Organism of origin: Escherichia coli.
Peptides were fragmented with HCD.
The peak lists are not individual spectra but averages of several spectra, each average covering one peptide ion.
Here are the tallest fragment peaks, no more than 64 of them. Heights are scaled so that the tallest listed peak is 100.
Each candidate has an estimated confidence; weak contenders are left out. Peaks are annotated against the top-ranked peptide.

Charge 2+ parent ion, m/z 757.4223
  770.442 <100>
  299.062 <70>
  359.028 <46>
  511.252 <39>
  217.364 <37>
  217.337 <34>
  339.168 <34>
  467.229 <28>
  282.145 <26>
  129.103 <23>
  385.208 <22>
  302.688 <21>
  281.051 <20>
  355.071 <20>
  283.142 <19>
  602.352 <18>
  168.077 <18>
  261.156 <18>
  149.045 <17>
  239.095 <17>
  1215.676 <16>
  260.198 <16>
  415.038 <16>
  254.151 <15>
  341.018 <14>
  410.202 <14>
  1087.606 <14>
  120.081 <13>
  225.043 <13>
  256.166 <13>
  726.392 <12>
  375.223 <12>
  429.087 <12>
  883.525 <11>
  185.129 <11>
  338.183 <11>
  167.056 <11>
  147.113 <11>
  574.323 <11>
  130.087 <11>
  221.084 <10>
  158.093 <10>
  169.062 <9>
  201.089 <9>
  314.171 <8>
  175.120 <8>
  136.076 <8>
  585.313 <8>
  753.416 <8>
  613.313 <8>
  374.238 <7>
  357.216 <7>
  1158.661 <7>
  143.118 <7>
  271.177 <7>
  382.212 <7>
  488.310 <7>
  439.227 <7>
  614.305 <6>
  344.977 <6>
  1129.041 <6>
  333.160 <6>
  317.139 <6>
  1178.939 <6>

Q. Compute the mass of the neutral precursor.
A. Using (m/z − 1.00728) × 2, the mass is 1512.830 Da.

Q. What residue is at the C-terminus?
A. Lysine, K.

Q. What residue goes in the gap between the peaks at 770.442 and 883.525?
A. With a residue mass of 113.084, leucine or isoleucine (L/I) matches the gap of 113.083.

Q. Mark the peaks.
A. y7 at 770.442, int PANLD at 511.252, b4-NH3 at 339.168, b6-NH3 at 467.229, b3-NH3 at 282.145, y1-H2O at 129.103, int PAN at 283.142, y5 at 602.352, b2-H2O at 168.077, int FI at 261.156, y12 at 1215.676, y2 at 260.198, b5-NH3 at 410.202, y10 at 1087.606, imm(F) at 120.081, b8-H2O at 726.392, y3 at 375.223, y8 at 883.525, b4-H2O at 338.183, y1 at 147.113, y1-NH3 at 130.087, a2 at 158.093, b2-NH3 at 169.062, y7-NH3 at 753.416, b7-H2O at 613.313, y3-H2O at 357.216, y11 at 1158.661, a3 at 271.177, y4 at 488.310, int GAGF at 333.160

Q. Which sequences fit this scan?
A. QGIGAGFIPANLDLK
Probability correct: 0.99